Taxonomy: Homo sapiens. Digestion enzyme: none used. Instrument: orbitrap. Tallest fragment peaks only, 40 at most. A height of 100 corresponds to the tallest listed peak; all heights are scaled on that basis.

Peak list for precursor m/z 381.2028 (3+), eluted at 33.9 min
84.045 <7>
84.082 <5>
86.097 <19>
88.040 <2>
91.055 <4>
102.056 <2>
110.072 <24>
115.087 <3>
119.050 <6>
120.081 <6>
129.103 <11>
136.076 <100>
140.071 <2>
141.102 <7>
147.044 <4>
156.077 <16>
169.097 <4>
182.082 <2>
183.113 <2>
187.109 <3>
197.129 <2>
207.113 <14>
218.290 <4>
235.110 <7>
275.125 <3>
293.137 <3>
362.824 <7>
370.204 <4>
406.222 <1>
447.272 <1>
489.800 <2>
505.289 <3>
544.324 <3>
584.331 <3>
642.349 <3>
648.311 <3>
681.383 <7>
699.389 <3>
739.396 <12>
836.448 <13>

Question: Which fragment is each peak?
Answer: [(156.077, "y1"), (293.137, "y2"), (406.222, "y3"), (505.289, "y4"), (642.349, "y5"), (739.396, "y6"), (370.204, "y6²⁺"), (836.448, "y7"), (235.110, "b2"), (275.125, "y2-H2O"), (207.113, "a2"), (141.102, "int. AP-CO"), (169.097, "int. AP"), (447.272, "int. PHVI"), (544.324, "int. PPHVI"), (584.331, "int. PHVIH"), (681.383, "int. PPHVIH"), (86.097, "imm L/I"), (110.072, "imm H"), (136.076, "imm Y")]

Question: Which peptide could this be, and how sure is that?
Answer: YAAPPHVIHH
Match confidence: 0.99

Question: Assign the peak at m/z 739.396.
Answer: The peak at m/z 739.396 belongs to y6, i.e. the last 6 residues (PHVIHH), charge 1+.

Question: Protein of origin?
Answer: Myelin-associated neurite-outgrowth inhibitor (FAM168B, A1KXE4), residues 109 to 118.